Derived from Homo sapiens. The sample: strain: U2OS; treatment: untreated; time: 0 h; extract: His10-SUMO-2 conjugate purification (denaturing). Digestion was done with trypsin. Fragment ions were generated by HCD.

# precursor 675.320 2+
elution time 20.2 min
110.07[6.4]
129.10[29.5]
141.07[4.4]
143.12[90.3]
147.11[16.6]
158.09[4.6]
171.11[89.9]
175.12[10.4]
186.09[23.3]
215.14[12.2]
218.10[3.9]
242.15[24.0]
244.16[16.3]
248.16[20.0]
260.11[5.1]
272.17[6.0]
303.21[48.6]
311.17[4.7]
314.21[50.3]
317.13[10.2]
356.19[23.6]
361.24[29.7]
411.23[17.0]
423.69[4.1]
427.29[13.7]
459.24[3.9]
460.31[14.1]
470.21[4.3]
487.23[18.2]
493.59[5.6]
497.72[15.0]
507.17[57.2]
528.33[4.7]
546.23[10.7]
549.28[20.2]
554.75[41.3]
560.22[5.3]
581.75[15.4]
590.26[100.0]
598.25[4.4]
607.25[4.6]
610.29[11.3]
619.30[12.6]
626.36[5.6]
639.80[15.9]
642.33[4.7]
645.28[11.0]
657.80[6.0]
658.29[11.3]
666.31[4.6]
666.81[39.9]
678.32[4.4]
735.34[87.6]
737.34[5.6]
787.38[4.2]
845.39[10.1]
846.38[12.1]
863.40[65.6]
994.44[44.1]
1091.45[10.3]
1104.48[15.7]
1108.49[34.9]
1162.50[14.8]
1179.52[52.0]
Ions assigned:
590.26  y(10)++
143.12  a(2)
171.11  b(2)
735.34  y(6)
863.40  y(7)
1179.52  y(10)
303.21  y(2)
994.44  y(8)
554.75  y(9)++
666.81  precursor-NH3++
1108.49  y(9)
129.10  y(1)-H2O
242.15  b(3)
356.19  b(4)
186.09  AN internal
549.28  y(4)
487.23  b(5)
147.11  y(1)
639.80  y(11)++
581.75  y(10)-NH3++
497.72  y(8)++
1162.50  y(10)-NH3
846.38  y(7)-NH3
546.23  y(9)-NH3++
1091.45  y(9)-NH3
317.13  ANM internal
845.39  y(7)-H2O
260.11  MQ internal
666.31  precursor-H2O++
158.09  AN-CO internal
678.32  y(5)
470.21  b(5)-NH3
423.69  y(7)-NH3++
459.24  a(5)
Candidate peptides: {"AVANMQGEMDRK": 0.99}
Mods: none; Calculated monoisotopic mass: 1348.6228 Da; Matched intensity: 72%; Backbone bonds with an ion: 10 of 11; Protein: Zinc finger MYND domain-containing protein 11 (ZMYND11, Q15326); Measured neutral mass: 1348.625 Da; Order not shown by the fragments: M9-D10